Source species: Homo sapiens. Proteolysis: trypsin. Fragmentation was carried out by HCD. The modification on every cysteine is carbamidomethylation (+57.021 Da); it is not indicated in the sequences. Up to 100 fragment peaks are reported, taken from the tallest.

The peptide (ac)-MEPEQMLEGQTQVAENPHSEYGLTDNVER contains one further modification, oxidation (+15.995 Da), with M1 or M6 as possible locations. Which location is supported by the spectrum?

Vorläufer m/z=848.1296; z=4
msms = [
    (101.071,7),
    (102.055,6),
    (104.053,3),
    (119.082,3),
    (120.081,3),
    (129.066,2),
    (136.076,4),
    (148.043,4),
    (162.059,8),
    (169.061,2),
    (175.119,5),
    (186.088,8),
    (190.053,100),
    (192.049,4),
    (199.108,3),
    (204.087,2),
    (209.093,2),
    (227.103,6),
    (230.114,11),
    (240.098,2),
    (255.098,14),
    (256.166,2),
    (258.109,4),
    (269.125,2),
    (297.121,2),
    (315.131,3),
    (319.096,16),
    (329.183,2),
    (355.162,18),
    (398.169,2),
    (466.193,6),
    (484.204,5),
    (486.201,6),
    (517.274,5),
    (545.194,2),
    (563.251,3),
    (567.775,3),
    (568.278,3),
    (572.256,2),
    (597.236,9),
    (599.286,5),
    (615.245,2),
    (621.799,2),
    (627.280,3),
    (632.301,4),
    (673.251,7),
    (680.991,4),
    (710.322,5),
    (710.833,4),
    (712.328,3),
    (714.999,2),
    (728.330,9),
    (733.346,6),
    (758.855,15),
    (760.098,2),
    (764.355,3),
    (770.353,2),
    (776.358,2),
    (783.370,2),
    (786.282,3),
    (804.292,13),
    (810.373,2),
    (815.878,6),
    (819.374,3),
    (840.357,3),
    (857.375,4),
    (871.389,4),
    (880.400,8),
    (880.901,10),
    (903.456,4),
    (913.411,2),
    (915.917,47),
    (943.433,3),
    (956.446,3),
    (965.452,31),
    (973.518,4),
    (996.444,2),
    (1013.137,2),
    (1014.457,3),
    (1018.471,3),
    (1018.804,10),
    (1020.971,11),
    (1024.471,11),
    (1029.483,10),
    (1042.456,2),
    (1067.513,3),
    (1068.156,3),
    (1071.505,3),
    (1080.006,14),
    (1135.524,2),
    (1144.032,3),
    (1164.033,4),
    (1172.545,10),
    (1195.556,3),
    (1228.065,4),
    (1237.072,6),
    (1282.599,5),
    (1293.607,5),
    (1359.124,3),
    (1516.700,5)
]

The modification resides on M1; written in full, (ac)-M(ox)EPEQMLEGQTQVAENPHSEYGLTDNVER. The fragment evidence, b1 at 190.053, b2 at 319.096 and y27+++ at 1024.471, agrees with M1 but not with M6.

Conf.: high
Labelled peaks: imm. Q = 101.071, imm. E = 102.055, imm. M = 104.053, imm. Y = 136.076, a1 = 162.059, y1 = 175.119, int GQ = 186.088, b1 = 190.053, int EP-CO = 199.108, int EP-H2O = 209.093, int EP = 227.103, int QT = 230.114, int EQ-H2O = 240.098, b2-CH4SO = 255.098, int EQ = 258.109, int EGQ-H2O = 297.121, int EGQ = 315.131, b2 = 319.096, int TQV = 329.183, int PEQ = 355.162, int EPEQ = 484.204, int PEQM = 486.201, y4 = 517.274, b4 = 545.194, int PEQML = 599.286, y5 = 632.301, b5 = 673.251, y12++ = 710.322, int PEQMLE = 728.330, y6 = 733.346, y13++ = 758.855, b6-H2O = 786.282, b6 = 804.292, y14++ = 815.878, y15-H2O++ = 871.389, y15++ = 880.400, y15++ isotope = 880.901, y8 = 903.456, y16++ = 915.917, y17-H2O++ = 956.446, y17++ = 965.452, y18-NH3++ = 1020.971, y27+++ = 1024.471, y18++ = 1029.483, y19++ = 1080.006, y20-NH3++ = 1135.524, y20++ = 1144.032, y21-NH3++ = 1164.033, y21++ = 1172.545, y10 = 1195.556, y22-H2O++ = 1228.065, y22++ = 1237.072, y11 = 1282.599, y23++ = 1293.607, y24++ = 1359.124, y13 = 1516.700